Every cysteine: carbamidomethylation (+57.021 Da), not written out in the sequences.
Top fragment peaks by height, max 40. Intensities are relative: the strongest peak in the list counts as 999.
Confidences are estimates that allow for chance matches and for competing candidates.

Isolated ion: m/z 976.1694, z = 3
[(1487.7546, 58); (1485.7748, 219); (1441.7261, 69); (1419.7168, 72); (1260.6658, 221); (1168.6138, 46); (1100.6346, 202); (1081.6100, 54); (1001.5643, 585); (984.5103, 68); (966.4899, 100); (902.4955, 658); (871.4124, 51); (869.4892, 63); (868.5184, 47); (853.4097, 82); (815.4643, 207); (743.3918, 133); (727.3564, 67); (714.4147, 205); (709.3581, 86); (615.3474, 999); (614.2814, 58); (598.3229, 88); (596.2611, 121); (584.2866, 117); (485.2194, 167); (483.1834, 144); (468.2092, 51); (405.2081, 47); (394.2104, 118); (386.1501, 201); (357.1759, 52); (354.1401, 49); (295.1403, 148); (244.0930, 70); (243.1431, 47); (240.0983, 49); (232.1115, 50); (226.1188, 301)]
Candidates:
1. EQGGELLGSILASGEPQCVVSTVPLTER, probability 99%
Formula: C124H208N34O45S
Calculated mass: 2925.4754 Da
Bond coverage: 14 of 27
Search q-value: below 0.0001
Neutral mass: 2925.486 Da
Order not fixed by the main ion series: E1-L6, G8-S9, L11-A12, S13-E15, P16-Q17, P24-L25, T26-R28
Annotated peaks:
226.1188: int(PQ)
240.0983: b2-H2O
244.0930: int(GGE)
354.1401: b4-H2O
357.1759: int(GGEL)
386.1501: int(PQC)
405.2081: y3
483.1834: b5-H2O
485.2194: int(PQCV)
584.2866: int(PQCVV)
598.3229: y5-NH3
614.2814: b6
615.3474: y5
709.3581: b7-H2O
714.4147: y6
727.3564: b7
743.3918: y13^2
815.4643: y7
853.4097: b9-H2O
871.4124: b9
902.4955: y8
966.4899: b10-H2O
984.5103: b10
1001.5643: y9
1100.6346: y10
1168.6138: b12
1260.6658: y11
1441.7261: b15
1485.7748: y13

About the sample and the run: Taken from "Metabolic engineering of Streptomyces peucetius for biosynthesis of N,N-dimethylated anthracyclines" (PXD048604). Origin (species): Streptomyces peucetius subsp. caesius. Enzymatic digestion was performed using trypsin. MS instrument: Q Exactive HF | fragmentation: HCD.